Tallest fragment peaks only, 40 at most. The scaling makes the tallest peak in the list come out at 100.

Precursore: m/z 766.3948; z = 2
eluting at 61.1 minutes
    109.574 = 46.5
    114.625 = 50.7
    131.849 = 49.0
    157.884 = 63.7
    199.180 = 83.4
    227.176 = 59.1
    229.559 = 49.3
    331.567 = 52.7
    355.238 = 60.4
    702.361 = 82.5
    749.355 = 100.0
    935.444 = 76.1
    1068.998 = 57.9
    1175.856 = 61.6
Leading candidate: LLQNQSVNSTNSAR, probability 90%
Precursor error: +0.0 ppm
Matched intensity: 42%
Bonds covered: 4 of 13
From protein: PDZ domain-containing protein (TRIADDRAFT_52022, B3RLJ3)
Order not shown by the fragments: N4-Q5, S6-V7, N8-R14
Interpreted peaks: 749.36 is y7; 935.44 is y9; 227.18 is b2; 355.24 is b3; 199.18 is a2

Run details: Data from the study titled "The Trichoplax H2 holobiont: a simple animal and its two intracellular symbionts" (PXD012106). This one is from Trichoplax sp. H2. Proteins were digested with trypsin. Acquisition: HCD on Q Exactive.